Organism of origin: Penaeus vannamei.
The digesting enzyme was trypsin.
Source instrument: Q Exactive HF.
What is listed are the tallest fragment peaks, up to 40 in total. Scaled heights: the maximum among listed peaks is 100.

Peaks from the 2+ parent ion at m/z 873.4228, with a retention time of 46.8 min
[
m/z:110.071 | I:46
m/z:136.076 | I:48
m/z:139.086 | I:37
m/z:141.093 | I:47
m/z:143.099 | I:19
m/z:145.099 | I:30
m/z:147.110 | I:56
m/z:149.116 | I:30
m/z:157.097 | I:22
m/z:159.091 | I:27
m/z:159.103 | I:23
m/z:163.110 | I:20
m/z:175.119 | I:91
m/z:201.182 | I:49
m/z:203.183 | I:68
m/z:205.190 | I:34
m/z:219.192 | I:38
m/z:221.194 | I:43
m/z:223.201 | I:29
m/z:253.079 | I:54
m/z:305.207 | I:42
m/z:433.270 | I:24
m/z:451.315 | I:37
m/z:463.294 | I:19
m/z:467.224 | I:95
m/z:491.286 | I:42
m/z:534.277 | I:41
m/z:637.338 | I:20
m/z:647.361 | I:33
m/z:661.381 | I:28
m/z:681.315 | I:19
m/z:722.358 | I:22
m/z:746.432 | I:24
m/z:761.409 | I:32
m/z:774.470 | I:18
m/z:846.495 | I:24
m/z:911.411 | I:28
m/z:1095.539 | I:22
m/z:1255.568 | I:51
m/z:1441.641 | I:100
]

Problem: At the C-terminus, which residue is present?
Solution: Arginine, R.

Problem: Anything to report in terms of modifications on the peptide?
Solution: Yep: an iTRAQ 8-plex tag on the N-terminus and carbamidomethylation on C2.

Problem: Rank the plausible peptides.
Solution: [iTRAQ8plex]-WC[Carbamidomethyl]AITEVDYER, 0.99

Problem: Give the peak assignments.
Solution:
  175.119 y1
  467.224 y3
  681.315 y5
  911.411 y7
  1095.539 y9
  1255.568 y10
  491.286 b1
  722.358 b3
  463.294 a1
  136.076 imm(Y)
  159.091 imm(W)

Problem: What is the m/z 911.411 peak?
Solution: m/z 911.411 is assigned as y7, that is, the last 7 residues (TEVDYER), charge 1+.

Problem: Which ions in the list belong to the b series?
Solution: b1 and b3.

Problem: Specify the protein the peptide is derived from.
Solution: Putative acid sphingomyelinase-like phosphodiesterase 3b (C7M84_006065, A0A3R7QRD7), residues 354 to 364.

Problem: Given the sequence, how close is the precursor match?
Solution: With a calculated m/z of 873.4271, the error comes to -5.0 ppm.